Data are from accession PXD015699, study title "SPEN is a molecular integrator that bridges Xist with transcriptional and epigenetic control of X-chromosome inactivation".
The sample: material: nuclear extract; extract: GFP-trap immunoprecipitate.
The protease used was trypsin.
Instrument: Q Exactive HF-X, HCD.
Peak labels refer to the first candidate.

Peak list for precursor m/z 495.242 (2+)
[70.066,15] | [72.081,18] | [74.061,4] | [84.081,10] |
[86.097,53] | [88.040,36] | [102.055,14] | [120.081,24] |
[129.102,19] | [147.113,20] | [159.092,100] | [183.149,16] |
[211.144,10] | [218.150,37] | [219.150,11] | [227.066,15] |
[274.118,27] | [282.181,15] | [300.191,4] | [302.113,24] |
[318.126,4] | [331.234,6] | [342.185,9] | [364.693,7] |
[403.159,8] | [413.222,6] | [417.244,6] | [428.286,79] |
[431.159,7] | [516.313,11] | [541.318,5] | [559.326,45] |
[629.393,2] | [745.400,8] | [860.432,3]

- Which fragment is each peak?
  147.11 (y1 +K), 218.15 (y2 +A), 331.23 (y3 +I), 428.29 (y4 +P), 559.33 (y5 +M), 745.40 (y6 +W), 860.43 (y7 +D), 431.16 (b3 +[Acetyl]-SDW), 129.10 (y1-H2O), 364.69 (y6-NH3 2+), 227.07 (b2-H2O), 102.06 (a1), 403.16 (a3), 183.15 (internal-PI-CO), 211.14 (internal-PI), 274.12 (internal-DW-CO), 282.18 (internal-PIA), 302.11 (internal-DW), 318.13 (internal-WM), 342.19 (internal-MPI), 413.22 (internal-MPIA), 70.07 (immonium P), 84.08 (immonium K-NH3), 86.10 (immonium L/I), 88.04 (immonium D), 159.09 (immonium W)

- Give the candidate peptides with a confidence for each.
  [Acetyl]-SDWMPIAK, probability 99%